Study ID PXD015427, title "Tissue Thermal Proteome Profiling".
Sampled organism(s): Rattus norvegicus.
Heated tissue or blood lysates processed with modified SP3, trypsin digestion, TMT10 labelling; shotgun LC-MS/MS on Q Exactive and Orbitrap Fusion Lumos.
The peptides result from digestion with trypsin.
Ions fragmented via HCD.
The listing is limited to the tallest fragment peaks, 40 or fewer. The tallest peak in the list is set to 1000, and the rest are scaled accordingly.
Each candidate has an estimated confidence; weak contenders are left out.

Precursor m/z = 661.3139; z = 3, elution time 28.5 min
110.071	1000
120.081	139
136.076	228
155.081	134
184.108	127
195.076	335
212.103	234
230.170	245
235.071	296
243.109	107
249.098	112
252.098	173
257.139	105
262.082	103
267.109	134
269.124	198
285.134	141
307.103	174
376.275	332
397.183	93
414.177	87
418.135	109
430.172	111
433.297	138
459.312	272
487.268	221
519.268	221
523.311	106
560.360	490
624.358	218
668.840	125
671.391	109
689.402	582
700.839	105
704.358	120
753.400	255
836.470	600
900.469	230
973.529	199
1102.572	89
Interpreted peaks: 376.275 [y1], 523.311 [y2], 624.358 [y3], 753.400 [y4], 900.469 [y5], 519.268 [y6++], 700.839 [y9++], 212.103 [b2], 269.124 [b3], 459.312 [y2-CH4SO], 560.360 [y3-CH4SO], 689.402 [y4-CH4SO], 836.470 [y5-CH4SO], 973.529 [y6-CH4SO], 487.268 [y6-CH4SO++], 1102.572 [y7-CH4SO], 668.840 [y9-CH4SO++], 195.076 [b2-NH3], 252.098 [b3-NH3], 184.108 [a2], 155.081 [int. PG], 243.109 [int. NQ], 249.098 [int. EH-H2O], 257.139 [int. HF-CO], 267.109 [int. EH], 285.134 [int. HF], 397.183 [int. PGNQ], 414.177 [int. EHF], 430.172 [int. YEH], 110.071 [immonium H], 120.081 [immonium F], 136.076 [immonium Y], 230.170 [intact tag]
Interpretation: NPGNQAAYEHFETM[Oxidation]K[TMT6plex]
ID confidence: very strong, 99%
Modifications: oxidation on M14 and a TMT 6/10/11-plex tag on K15
Chemical formula: C83[13C]4H129N22[15N]O28S
Theoretical neutral mass: 1980.9203 Da
Backbone bonds with an ion: 9 of 14
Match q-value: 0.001
Source protein: Vinculin (Vcl, P85972)
Species: Rattus norvegicus
Observed mass: 1980.920 Da
Residues whose order the peaks leave open: N1-P2, N4-A6, A7-E9